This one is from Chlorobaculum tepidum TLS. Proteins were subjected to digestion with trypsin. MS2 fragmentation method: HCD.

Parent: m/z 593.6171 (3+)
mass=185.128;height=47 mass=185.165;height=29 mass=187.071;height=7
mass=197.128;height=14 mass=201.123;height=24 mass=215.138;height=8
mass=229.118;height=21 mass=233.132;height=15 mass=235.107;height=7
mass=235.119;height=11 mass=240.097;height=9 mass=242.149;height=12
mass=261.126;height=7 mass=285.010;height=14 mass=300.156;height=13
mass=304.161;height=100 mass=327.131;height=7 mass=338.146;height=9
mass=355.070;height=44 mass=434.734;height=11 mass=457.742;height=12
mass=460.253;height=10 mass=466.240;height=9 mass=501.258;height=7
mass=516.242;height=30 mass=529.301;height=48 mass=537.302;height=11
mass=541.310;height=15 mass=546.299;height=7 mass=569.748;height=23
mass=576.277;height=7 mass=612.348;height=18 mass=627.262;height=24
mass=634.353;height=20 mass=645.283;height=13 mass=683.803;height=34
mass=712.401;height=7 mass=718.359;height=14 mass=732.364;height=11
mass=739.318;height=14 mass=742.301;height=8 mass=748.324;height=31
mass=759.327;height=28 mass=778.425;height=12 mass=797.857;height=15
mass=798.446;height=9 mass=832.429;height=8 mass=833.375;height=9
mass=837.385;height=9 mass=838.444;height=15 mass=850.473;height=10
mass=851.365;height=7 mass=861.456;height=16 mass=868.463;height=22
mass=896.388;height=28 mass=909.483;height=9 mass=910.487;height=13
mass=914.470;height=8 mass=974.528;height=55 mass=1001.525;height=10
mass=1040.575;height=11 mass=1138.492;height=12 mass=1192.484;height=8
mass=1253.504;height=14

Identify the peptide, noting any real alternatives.
LAVELDGGQHNEPDER - 0.99

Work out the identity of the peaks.
185.128 is b2, 300.156 is internal-AVE, 304.161 is y2, 516.242 is y4, 569.748 is y10(2+), 627.262 is y11(2+), 645.283 is y5, 683.803 is y12(2+), 739.318 is y13-H2O(2+), 742.301 is y6-NH3, 748.324 is y13(2+), 759.327 is y6, 797.857 is y14(2+), 833.375 is y15(2+), 896.388 is y7, 1138.492 is y10, 1253.504 is y11

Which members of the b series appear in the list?
b2.